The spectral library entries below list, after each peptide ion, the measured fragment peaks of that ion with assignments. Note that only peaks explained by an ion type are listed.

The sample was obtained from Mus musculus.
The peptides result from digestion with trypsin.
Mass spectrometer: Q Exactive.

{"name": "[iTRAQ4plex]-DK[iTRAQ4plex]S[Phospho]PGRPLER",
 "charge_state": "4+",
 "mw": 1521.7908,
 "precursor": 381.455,
 "mz_values": [112.087,158.092,175.119,257.653,260.137,266.670,301.181,304.161,311.183,356.961,357.213,378.220,412.741,417.246,447.253,447.755,514.299,710.395],
 "intensity_values": [30,13,74,23,21,24,94,18,13,90,47,8,78,28,16,16,100,22],
 "ann": ["imm. R-NH3","y1-NH3","y1","y4(2+)","b1","b2(2+)","b3-H3PO4(2+)","y2","int. PGR","prec-H3PO4(4+)","prec-H3PO4(4+) iso1","b5-H3PO4(2+)","y7(2+)","y3","y8-H3PO4(2+)","y8-H3PO4(2+) iso1","y4","y6-NH3"]}
Confidence: confident

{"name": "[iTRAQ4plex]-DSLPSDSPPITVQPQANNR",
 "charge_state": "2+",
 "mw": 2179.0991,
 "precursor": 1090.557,
 "mz_values": [145.109,157.097,175.119,185.092,226.118,260.136,300.119,308.196,319.173,329.158,347.168,387.151,403.205,409.244,432.258,442.242,460.253,636.371,682.325,699.352,759.363,810.384,827.413,926.475,1027.524,1237.663,1334.718,1335.714,1421.752,1720.862],
 "intensity_values": [5,4,14,5,9,42,5,12,13,19,100,5,10,5,93,43,98,6,14,55,30,13,24,13,16,22,35,35,31,17],
 "ann": ["cleaved tag","int. PS-CO","y1","int. PS","int. QP","b1","int. PSD","int. PPI","a2","b2-H2O","b2","int. PSDS","y3","int. PPIT","a3","b3-H2O","b3","int. PPITVQ","y6-NH3","y6","b6","y7-NH3","y7","y8","y9","y11","y12","y12 iso1","y13","y16"]}
Confidence: confident